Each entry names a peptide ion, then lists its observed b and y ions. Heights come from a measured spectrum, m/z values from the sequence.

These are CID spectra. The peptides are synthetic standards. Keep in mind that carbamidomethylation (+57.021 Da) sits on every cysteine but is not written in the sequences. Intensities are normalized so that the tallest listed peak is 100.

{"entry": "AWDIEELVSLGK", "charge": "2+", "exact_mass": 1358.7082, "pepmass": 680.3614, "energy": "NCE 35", "mass_to_charge": [204.134, 258.124, 317.218, 373.151, 373.226, 404.250, 437.748, 486.235, 494.290, 503.319, 615.277, 616.403, 644.843, 744.320, 745.445, 857.404, 874.488, 956.472, 987.572, 1043.504, 1102.599, 1156.589, 1213.610, 1288.678], "int": [9, 29, 13, 47, 47, 100, 1, 16, 1, 37, 16, 25, 9, 11, 41, 28, 84, 70, 35, 12, 86, 6, 6, 1], "ann": ["y2", "b2", "y3", "b3", "y7(2+)", "y4", "y8(2+)", "b4", "y9(2+)", "y5", "b5", "y6", "y11(2+)", "b6", "y7", "b7", "y8", "b8", "y9", "b9", "y10", "b10", "b11", "y11"]}

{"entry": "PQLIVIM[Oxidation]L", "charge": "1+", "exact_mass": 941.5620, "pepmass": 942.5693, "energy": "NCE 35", "mass_to_charge": [279.137, 339.203, 392.221, 452.287, 491.290, 551.355, 604.374, 664.439, 717.458, 811.475, 845.516], "int": [1, 15, 2, 23, 3, 39, 3, 45, 5, 100, 1], "ann": ["y2", "b3", "y3", "b4", "y4", "b5", "y5", "b6", "y6", "b7", "y7"]}

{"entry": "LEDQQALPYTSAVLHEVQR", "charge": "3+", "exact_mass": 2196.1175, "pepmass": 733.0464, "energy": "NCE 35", "mass_to_charge": [243.134, 303.178, 358.161, 391.219, 402.246, 476.272, 486.219, 519.788, 531.289, 570.312, 614.278, 668.347, 685.315, 700.370, 756.912, 781.432, 792.431, 798.399, 856.460, 880.500, 895.452, 898.447, 920.489, 951.537, 978.003, 1012.010, 1038.569, 1042.524, 1139.617, 1159.563, 1246.595, 1302.680, 1317.632, 1399.733, 1416.701, 1512.817, 1529.785], "int": [7, 1, 4, 1, 2, 1, 5, 2, 3, 2, 15, 10, 10, 54, 75, 6, 100, 10, 45, 2, 1, 1, 13, 1, 87, 1, 1, 5, 1, 1, 1, 1, 1, 2, 1, 1, 1], "ann": ["b2", "y2", "b3", "y6(2+)", "y3", "y8(2+)", "b4", "y9(2+)", "y4", "y10(2+)", "b5", "y5", "b6", "y12(2+)", "y13(2+)", "y6", "y14(2+)", "b7", "y15(2+)", "y7", "b8", "b16(2+)", "y16(2+)", "y8", "y17(2+)", "b18(2+)", "y9", "y18(2+)", "y10", "b10", "b11", "y11", "b12", "y12", "b13", "y13", "b14"]}